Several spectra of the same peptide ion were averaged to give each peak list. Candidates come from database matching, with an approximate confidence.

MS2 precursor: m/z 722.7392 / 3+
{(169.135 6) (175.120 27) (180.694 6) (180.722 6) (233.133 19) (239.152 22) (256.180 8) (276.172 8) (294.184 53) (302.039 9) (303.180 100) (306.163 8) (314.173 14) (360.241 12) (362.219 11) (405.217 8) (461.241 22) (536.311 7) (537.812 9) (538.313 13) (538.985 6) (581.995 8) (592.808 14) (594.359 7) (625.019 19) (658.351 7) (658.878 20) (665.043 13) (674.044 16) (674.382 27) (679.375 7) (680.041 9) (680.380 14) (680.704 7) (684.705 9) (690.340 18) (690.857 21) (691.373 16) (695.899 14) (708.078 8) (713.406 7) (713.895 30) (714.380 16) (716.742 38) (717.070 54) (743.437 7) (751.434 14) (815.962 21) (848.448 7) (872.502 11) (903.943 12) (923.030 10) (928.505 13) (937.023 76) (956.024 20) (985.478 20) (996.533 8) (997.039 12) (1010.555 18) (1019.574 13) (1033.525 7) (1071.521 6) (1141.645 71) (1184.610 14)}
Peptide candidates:
* VRPVRDTLHLEGKELEFK, almost certain
Chemical formula: C97H160N28O28
Explained intensity: 40%
Protein match: Small ribosomal subunit protein bS1 (rpsA, P0AG67)
Species: Escherichia coli
Fragment matches:
b16^2 937.023
p-NH3^3 717.070
y2 294.184
p-H2O^3 716.742
y12-NH3^2 713.895
b2-NH3 239.152
b14^2 815.962
b11^2 658.878
y16^2 956.024
b17^2 1010.555
b13^2 751.434
b16-NH3^2 928.505
b15^2 872.502
b6^2 362.219
b9^2 537.812
y2-H2O 276.172
y3-H2O 405.217
b2 256.180
y4 536.311
b10^2 594.359

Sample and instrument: Origin (species): Escherichia coli. Ion dissociation was performed by HCD.